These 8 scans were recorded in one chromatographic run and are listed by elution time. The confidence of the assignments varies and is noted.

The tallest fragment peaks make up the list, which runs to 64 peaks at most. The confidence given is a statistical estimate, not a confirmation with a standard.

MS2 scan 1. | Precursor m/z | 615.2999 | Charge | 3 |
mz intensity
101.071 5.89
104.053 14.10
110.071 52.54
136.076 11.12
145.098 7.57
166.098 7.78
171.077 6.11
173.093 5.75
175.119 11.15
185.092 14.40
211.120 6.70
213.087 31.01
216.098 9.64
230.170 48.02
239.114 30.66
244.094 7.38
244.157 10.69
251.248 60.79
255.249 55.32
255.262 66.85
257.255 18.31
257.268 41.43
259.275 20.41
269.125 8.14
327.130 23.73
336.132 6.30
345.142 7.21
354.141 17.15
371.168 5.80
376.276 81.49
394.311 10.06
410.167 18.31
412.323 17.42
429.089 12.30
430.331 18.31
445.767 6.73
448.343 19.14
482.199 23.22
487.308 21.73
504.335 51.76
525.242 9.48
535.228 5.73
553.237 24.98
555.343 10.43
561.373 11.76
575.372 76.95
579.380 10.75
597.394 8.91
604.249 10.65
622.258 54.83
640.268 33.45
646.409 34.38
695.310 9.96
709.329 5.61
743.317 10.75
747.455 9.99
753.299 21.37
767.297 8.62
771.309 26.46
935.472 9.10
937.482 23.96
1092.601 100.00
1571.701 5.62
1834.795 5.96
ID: HTDQASMPDNTAAQK(tmt)
How sure: 99%
Close rivals: none
Bonds covered: 11 of 14; From protein: Myosin-9 (A0A3Q2DV74); Position in protein: 360-374; Neutral mass: 1842.878 Da; Order taken from the database: H1-T2, P8-N10
Peak annotations:
y1	376.28
y3	575.37
b6-H2O	622.26
imm. H	110.07
y2	504.34
intact tag	230.17
y4	646.41
b6	640.27
int PD	213.09
b2	239.11
b7	771.31
b5	553.24
int PDN	327.13
b4	482.20
y2-NH3	487.31
b7-H2O	753.30
b3	354.14
int PD-CO	185.09
imm. M	104.05
a7	743.32
y2-NH3++	244.16
y5	747.46
int NT	216.10
a5	525.24
int TA-CO	145.10
int DQ	244.09
int TDQ	345.14
a2	211.12
b3-H2O	336.13
imm. Q	101.07
int TA	173.09
b5-H2O	535.23

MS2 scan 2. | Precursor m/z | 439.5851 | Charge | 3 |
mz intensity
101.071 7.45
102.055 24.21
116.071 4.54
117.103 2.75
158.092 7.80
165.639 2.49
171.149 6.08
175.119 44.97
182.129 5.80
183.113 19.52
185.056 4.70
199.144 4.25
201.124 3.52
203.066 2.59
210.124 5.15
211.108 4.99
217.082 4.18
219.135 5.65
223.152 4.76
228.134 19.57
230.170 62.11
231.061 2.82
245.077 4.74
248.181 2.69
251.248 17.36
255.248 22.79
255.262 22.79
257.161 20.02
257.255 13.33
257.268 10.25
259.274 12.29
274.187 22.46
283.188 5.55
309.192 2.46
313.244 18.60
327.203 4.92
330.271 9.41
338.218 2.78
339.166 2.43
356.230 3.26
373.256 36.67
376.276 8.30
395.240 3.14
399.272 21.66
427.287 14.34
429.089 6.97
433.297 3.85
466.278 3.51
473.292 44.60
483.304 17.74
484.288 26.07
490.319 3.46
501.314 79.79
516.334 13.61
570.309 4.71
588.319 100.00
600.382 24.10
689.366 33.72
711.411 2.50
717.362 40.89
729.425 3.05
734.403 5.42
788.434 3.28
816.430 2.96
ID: K(tmt)DDEVQVVR
How sure: 98%
Close rivals: none
Bonds covered: 7 of 8; From protein: Ribosomal protein L26 (A0A3Q2CYI7); Position in protein: 51-59; Neutral mass: 1315.733 Da; Order taken from the database: K1-D2
Peak annotations:
b3	588.32
y4	501.31
intact tag	230.17
y1	175.12
b2	473.29
b4	717.36
y3	373.26
a4	689.37
y4-NH3	484.29
imm. E	102.06
y5	600.38
y2	274.19
y2-NH3	257.16
int VQ	228.13
y4-H2O	483.30
a1	330.27
y1-NH3	158.09
imm. Q	101.07
int VV-CO	171.15
int VQV	327.20
int DE	245.08
b3-H2O	570.31
int VV	199.14
int DE-CO	217.08
a5	788.43
y3-NH3	356.23
y6	729.43
b5	816.43
int DD	231.06
int DD-CO	203.07
y6-H2O	711.41

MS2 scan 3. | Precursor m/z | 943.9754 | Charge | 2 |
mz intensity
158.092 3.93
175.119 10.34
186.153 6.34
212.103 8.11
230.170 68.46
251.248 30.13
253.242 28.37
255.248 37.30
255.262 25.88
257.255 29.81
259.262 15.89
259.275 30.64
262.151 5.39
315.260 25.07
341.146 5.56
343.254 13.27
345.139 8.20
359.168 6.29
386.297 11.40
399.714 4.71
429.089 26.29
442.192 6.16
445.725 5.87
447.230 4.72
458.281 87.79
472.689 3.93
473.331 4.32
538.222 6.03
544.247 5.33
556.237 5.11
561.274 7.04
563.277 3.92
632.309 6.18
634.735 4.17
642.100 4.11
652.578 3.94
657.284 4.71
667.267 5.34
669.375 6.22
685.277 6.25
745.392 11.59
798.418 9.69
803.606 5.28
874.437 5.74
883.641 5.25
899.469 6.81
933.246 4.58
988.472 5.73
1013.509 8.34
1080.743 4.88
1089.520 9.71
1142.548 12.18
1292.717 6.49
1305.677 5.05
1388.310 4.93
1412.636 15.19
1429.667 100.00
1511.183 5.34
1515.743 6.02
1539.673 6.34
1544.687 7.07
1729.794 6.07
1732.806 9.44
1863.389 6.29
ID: (tmt)-LDPNETNEIANANSR
How sure: 99%
Close rivals: none
Bonds covered: 12 of 14; Neutral mass: 1885.936 Da; Order taken from the database: P3-N4, A12-N13
Peak annotations:
y13	1429.67
b2	458.28
intact tag	230.17
a1	315.26
y13-NH3	1412.64
b1	343.25
b8	1142.55
y7	745.39
y1	175.12
y10	1089.52
b5	798.42
b7	1013.51
int NET	345.14
int PN	212.10
y14	1544.69
y5	561.27
b6	899.47
y3-NH3	359.17
int PNETNE	685.28
b4	669.38
y6	632.31
int PNET	442.19
y8	874.44
y9	988.47
int PNE	341.15
y2	262.15
y5-NH3	544.25
int PNETN	556.24
y4	447.23
y1-NH3	158.09

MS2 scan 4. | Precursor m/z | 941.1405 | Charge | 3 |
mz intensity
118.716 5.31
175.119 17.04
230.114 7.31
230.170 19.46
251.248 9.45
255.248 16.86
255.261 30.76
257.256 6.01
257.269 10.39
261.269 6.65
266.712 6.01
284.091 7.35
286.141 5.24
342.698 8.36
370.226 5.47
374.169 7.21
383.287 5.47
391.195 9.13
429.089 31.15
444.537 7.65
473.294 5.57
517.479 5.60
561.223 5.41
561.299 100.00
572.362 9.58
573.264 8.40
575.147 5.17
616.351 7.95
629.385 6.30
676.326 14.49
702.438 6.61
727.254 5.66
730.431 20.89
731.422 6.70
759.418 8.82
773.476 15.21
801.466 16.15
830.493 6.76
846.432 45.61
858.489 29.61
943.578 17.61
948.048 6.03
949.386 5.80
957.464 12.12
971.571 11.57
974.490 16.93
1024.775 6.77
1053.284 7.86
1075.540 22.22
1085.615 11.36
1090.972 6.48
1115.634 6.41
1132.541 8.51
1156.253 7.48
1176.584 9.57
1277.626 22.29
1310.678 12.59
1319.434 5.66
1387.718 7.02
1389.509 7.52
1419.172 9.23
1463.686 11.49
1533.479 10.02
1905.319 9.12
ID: VDK(tmt)GTAGLNGTDGETTTQGLDGLSER
How sure: 99%
Close rivals: none
Bonds covered: 17 of 25; Neutral mass: 2820.400 Da; Order taken from the database: V1-K3, G10-D12, G13-E14, G19-L20, G22-L23, S24-E25
Peak annotations:
y5	561.30
y8	846.43
b7	858.49
y12	1277.63
y10	1075.54
b5	730.43
intact tag	230.17
a8	943.58
y1	175.12
y9	974.49
b6	801.47
a6	773.48
y6	676.33
y9-NH3	957.46
b8	971.57
y14	1463.69
b9	1085.62
b3	572.36
y11	1176.58
y3	391.20
int TQ	230.11
y3-NH3	374.17
a7	830.49
a5	702.44
b4	629.39
int DK(tmt)	473.29
int GLD	286.14

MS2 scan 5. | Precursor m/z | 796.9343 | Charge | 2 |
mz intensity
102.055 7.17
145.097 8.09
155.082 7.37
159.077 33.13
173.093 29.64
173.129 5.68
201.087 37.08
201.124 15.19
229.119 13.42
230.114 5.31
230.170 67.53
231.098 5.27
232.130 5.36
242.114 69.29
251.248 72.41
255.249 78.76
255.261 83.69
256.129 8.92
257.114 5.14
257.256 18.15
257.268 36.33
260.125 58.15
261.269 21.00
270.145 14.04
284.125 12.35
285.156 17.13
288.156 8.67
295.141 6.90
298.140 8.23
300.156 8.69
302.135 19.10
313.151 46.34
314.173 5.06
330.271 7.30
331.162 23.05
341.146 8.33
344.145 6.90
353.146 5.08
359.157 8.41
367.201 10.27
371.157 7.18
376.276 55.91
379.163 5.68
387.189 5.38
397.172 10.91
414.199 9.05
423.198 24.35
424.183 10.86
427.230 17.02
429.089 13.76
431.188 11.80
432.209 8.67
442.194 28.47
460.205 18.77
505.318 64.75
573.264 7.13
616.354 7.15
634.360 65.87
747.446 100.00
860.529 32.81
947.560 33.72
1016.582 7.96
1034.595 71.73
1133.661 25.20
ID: TGTAEVSSILEEK(tmt)
How sure: 99%
Close rivals: none
Bonds covered: 11 of 12; Neutral mass: 1591.854 Da; Order taken from the database: T1-G2
Peak annotations:
y4	747.45
y7	1034.60
b3-H2O	242.11
intact tag	230.17
y3	634.36
y2	505.32
b3	260.13
y1	376.28
b4-H2O	313.15
int AE	201.09
y6	947.56
b2	159.08
y5	860.53
int TA	173.09
b5-H2O	442.19
y8	1133.66
b4	331.16
int TAE	302.14
b5	460.21
int SI	201.12
int SSI-H2O	270.15
int EV	229.12
int TAE-H2O	284.13
int AEV	300.16
int SSI	288.16
a5	432.21
int GTAE	359.16
int TA-CO	145.10
y7-H2O	1016.58
int TA-H2O	155.08
imm. E	102.06
y3-H2O	616.35
int SI-CO	173.13
int AEVS	387.19
a3	232.13
int GTA	230.11

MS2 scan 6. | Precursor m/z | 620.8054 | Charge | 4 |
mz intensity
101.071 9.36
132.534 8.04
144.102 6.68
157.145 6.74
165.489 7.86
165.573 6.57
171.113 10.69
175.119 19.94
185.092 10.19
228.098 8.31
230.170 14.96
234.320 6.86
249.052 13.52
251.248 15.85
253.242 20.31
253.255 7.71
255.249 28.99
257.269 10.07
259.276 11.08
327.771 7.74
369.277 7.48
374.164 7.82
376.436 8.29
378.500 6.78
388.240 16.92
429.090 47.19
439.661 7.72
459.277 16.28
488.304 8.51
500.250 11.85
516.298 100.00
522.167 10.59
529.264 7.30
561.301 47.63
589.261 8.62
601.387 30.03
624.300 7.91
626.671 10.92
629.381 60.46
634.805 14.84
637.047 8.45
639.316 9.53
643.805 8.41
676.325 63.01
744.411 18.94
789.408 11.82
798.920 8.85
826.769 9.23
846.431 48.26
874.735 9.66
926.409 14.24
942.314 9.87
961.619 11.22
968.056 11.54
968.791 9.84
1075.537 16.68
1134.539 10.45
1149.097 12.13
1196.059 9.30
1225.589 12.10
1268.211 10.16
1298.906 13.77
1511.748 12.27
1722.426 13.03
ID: (tmt)-GTAGLN(deam)GTDGETTTQGLDGLSER
How sure: 90%
Close rivals: none
Bonds covered: 12 of 22; Neutral mass: 2479.192 Da; Order taken from the database: G1-T2, G7-E11, T14-Q15, G19-E22
Peak annotations:
b4	516.30
y6	676.33
b5	629.38
y8	846.43
y5	561.30
a5	601.39
y1	175.12
b6	744.41
b2	388.24
y10	1075.54
b3	459.28
intact tag	230.17
y18++	926.41
y7	789.41
int GL	171.11
y12++	639.32
imm. Q	101.07
a4	488.30
y3-NH3	374.16
y10-H2O++	529.26

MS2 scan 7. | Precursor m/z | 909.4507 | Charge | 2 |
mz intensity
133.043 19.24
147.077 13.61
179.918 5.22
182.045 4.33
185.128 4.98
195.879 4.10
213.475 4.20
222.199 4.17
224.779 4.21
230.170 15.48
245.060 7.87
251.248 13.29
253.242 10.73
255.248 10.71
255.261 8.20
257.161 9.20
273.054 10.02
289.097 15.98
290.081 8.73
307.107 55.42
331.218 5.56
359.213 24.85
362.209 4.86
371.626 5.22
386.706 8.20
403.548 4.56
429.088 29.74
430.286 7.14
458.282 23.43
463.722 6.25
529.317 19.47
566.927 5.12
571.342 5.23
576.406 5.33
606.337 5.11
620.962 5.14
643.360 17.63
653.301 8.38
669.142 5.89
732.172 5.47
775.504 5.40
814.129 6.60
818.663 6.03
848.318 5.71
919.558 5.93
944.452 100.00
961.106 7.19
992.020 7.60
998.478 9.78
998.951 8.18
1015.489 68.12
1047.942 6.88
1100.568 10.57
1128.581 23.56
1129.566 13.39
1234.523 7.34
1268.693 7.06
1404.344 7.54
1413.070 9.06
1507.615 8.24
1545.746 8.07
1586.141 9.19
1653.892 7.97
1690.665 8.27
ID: (tmt)-EVANEGDALVAGGVC(cam)Q
How sure: 99%
Close rivals: none
Bonds covered: 9 of 15; Neutral mass: 1816.887 Da; Order taken from the database: E5-D7, V10-V14
Peak annotations:
b7	944.45
b8	1015.49
y2	307.11
b1	359.21
b9	1128.58
b2	458.28
b3	529.32
imm. C(cam)	133.04
b4	643.36
y2-H2O	289.10
intact tag	230.17
y1	147.08
y2-NH3	290.08
a2	430.29
a1	331.22
int AL	185.13

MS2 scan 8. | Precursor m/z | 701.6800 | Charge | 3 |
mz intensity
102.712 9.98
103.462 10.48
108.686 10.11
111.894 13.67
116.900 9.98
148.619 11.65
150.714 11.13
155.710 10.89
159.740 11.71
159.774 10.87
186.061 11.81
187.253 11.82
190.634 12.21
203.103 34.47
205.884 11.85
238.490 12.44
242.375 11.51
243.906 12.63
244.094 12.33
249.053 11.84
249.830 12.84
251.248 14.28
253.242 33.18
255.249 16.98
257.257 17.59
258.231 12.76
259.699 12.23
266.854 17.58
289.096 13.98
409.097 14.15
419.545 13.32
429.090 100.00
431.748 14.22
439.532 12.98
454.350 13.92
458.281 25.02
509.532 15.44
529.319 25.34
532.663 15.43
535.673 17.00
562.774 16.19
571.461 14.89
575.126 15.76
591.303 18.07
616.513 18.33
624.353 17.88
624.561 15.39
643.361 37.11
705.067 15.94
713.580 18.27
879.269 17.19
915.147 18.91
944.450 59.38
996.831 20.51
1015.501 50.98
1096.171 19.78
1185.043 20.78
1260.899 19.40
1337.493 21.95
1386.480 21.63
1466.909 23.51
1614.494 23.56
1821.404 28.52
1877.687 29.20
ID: (tmt)-EVANEGDALVAGGVC(cam)QTPS
How sure: 80%
Close rivals: none
Neutral mass: 2102.018 Da
Peak annotations:
b7	944.45
b8	1015.50
b4	643.36
y2	203.10
b3	529.32
b2	458.28

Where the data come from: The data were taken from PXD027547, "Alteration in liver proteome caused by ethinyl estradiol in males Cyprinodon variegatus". Sample origin: Cyprinodon variegatus. Experimental condition: run type: fraction series; material: liver; sex: male; TMT mix: 5 ethinyl estradiol 100 ng/L pools and 5 solvent control (DMSO) pools; time: 7 days exposure. The digest was prepared with trypsin. MS used: LTQ Orbitrap Elite.